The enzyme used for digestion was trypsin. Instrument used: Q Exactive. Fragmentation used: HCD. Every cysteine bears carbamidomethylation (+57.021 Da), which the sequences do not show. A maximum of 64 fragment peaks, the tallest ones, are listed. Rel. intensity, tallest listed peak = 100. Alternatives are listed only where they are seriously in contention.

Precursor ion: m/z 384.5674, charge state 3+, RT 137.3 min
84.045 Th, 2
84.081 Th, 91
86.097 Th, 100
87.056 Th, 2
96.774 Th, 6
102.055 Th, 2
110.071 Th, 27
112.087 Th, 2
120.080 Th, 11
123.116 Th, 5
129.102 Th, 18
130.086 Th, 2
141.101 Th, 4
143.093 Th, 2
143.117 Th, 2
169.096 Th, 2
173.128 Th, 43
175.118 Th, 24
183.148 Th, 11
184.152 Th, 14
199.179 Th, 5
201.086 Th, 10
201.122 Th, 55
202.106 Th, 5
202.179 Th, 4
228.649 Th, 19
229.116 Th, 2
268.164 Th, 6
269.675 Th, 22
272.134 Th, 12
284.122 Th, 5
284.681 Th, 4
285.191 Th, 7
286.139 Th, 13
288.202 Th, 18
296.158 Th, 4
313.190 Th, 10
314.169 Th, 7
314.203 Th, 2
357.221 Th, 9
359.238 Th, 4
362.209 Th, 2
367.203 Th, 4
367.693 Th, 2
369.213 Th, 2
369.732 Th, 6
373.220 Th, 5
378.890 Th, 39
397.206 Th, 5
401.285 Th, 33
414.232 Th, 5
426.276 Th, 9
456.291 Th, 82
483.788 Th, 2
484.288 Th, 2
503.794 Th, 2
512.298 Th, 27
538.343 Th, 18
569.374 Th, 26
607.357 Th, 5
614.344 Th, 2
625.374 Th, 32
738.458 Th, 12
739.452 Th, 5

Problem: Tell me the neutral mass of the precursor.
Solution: Computed: 1150.680 Da. Method: (m/z − 1.00728) × 3.

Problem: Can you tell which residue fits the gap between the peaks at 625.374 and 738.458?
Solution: Here the gap is 113.084, a match for leucine or isoleucine (L/I) with its residue mass of 113.084.

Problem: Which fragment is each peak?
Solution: 175.12 y1, 288.20 y2, 401.29 y3, 538.34 y4, 269.68 y4²⁺, 625.37 y5, 313.19 y5²⁺, 738.46 y6, 369.73 y6²⁺, 426.28 y7²⁺, 483.79 y8²⁺, 512.30 y9²⁺, 414.23 b4, 614.34 b6, 169.10 b2-NH3, 284.12 b3-NH3, 397.21 b4-NH3, 367.20 b7-H2O²⁺, 367.69 b7-NH3²⁺, 378.89 precursor-NH3³⁺, 173.13 int LS-CO, 201.12 int LS, 229.12 int DL, 286.14 int GDL, 314.20 int LLS, 84.08 imm(K-NH3), 86.10 imm(L/I), 110.07 imm(H), 112.09 imm(R-NH3), 484.29 y8²⁺ 13C

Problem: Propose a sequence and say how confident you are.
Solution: KGDLLSHLIR
Confidence: 99%
Other possibilities: none close

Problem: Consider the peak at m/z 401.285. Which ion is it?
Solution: The peak at m/z 401.285 is the ion y3, which here means the last 3 residues (LIR), charge 1+.

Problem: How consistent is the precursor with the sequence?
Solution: The m/z calculates to 384.5680, so the error is -1.6 ppm.

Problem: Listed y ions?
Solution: y1, y2, y3, y4, y5, y6, y7, y8 and y9.